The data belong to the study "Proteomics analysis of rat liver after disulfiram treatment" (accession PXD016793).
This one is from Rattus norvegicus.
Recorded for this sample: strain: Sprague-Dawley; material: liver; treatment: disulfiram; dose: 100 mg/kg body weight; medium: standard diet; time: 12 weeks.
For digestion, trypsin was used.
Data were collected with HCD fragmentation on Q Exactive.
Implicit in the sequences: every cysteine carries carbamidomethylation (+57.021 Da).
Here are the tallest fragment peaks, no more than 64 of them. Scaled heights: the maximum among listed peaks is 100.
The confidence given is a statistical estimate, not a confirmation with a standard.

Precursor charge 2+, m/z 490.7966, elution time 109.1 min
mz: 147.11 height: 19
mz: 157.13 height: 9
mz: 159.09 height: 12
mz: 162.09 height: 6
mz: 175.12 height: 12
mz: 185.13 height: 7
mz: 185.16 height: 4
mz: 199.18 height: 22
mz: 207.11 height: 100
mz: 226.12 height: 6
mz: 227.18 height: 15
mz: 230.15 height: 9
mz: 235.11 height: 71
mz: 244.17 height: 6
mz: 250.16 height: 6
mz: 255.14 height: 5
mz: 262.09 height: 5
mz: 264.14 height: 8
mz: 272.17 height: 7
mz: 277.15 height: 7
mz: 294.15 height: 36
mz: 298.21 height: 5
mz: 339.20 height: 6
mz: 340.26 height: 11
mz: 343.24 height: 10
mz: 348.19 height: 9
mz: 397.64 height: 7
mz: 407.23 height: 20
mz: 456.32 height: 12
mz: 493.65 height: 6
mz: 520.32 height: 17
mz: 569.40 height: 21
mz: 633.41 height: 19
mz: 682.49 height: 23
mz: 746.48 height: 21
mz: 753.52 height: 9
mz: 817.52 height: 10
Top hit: YALLLLM(+15.99)K
Chance of being right: 0.99
Runners-up: none
Mods: oxidation on M7
Elemental formula: C47H81N9O11S
Theoretical neutral mass: 979.5776 Da
Precursor mass error: +1.0 ppm
Share of listed intensity explained: 82%
Cleavages seen: 7 of 7
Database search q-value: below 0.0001
Observed mass: 979.579 Da
Stretches of unproven order: none
Explained peaks:
mz: 147.11 height: 19 ion: y1
mz: 157.13 height: 9 ion: internal-AL-CO
mz: 159.09 height: 12 ion: none
mz: 162.09 height: 6 ion: none
mz: 175.12 height: 12 ion: none
mz: 185.13 height: 7 ion: internal-AL
mz: 185.16 height: 4 ion: none
mz: 199.18 height: 22 ion: internal-LL-CO
mz: 207.11 height: 100 ion: a2
mz: 226.12 height: 6 ion: none
mz: 227.18 height: 15 ion: internal-LL
mz: 230.15 height: 9 ion: y2-CH4SO
mz: 235.11 height: 71 ion: b2
mz: 244.17 height: 6 ion: none
mz: 250.16 height: 6 ion: none
mz: 255.14 height: 5 ion: none
mz: 262.09 height: 5 ion: none
mz: 264.14 height: 8 ion: none
mz: 272.17 height: 7 ion: none
mz: 277.15 height: 7 ion: none
mz: 294.15 height: 36 ion: y2
mz: 298.21 height: 5 ion: internal-ALL
mz: 339.20 height: 6 ion: none
mz: 340.26 height: 11 ion: internal-LLL
mz: 343.24 height: 10 ion: y3-CH4SO
mz: 348.19 height: 9 ion: b3
mz: 397.64 height: 7 ion: none
mz: 407.23 height: 20 ion: y3
mz: 456.32 height: 12 ion: y4-CH4SO
mz: 493.65 height: 6 ion: none
mz: 520.32 height: 17 ion: y4
mz: 569.40 height: 21 ion: y5-CH4SO
mz: 633.41 height: 19 ion: y5
mz: 682.49 height: 23 ion: y6-CH4SO
mz: 746.48 height: 21 ion: y6
mz: 753.52 height: 9 ion: y7-CH4SO
mz: 817.52 height: 10 ion: y7